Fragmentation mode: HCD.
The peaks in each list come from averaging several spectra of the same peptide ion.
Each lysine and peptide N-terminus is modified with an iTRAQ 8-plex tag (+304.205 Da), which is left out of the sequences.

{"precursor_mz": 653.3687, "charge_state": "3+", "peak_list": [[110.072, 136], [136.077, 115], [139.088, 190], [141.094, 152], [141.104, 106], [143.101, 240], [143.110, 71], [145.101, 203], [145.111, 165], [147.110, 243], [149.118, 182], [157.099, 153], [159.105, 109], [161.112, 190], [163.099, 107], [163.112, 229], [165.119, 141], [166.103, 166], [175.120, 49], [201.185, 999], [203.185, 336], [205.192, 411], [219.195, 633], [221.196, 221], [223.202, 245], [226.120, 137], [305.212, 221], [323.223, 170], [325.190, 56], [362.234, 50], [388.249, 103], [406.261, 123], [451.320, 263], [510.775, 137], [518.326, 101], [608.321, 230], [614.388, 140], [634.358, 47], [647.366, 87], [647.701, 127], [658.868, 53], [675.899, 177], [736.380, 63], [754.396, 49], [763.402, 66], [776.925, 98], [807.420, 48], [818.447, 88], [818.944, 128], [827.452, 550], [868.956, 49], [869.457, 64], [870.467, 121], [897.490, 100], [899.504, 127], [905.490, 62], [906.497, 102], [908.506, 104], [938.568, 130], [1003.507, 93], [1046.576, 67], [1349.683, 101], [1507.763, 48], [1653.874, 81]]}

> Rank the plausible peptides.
{"TSDQAGRPQVYK": "99%"}

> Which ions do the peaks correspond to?
- immonium Y, 136.077
- whole tag, 305.212
- b1, 406.261
- y1, 451.320
- b7++, 510.775
- b3, 608.321
- y2, 614.388
- p-H2O+++, 647.366
- p-NH3+++, 647.701
- y9++, 675.899
- b4, 736.380
- b11++, 754.396
- y11++, 776.925
- b5, 807.420
- y5, 938.568
- b7-NH3, 1003.507

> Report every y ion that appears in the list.
y1, y2, y5, y9 and y11.